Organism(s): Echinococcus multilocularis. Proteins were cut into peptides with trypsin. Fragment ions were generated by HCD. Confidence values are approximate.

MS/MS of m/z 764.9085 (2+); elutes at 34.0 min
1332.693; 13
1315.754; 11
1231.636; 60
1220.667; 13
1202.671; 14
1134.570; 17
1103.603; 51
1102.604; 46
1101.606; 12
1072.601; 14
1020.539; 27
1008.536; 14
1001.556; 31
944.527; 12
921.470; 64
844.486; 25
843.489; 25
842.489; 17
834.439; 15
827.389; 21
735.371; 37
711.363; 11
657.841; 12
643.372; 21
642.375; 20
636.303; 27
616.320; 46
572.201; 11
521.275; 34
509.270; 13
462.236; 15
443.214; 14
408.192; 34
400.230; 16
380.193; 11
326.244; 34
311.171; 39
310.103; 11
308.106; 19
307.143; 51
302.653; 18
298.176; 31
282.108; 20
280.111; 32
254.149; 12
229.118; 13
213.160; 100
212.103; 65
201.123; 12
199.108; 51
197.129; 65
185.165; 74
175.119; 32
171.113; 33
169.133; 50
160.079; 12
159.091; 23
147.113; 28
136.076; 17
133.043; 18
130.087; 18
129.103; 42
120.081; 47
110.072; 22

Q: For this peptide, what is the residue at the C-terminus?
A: Lysine, written K.

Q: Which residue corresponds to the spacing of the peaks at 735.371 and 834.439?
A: The gap comes to 99.068. The residue that fits is valine (V), residue mass 99.068.

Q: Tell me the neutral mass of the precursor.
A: 1527.802 Da; that is (m/z − 1.00728) times 2.

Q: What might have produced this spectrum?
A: {"VPTPNVSVVDLTC[Carbamidomethyl]K": "99%"}

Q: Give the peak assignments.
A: y1 = 147.113; y2 = 307.143; y3 = 408.192; y4 = 521.275; y5 = 636.303; y6 = 735.371; y7 = 834.439; y8 = 921.470; y9 = 1020.539; y11 = 1231.636; y11 2+ = 616.320; y12 = 1332.693; b2 = 197.129; b3 = 298.176; b5 = 509.270; b10 = 1008.536; y1-H2O = 129.103; y1-NH3 = 130.087; y12-H2O 2+ = 657.841; b11-H2O = 1103.603; a2 = 169.133; internal PNV = 311.171; imm C(cam) = 133.043

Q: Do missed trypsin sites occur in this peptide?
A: No site was missed.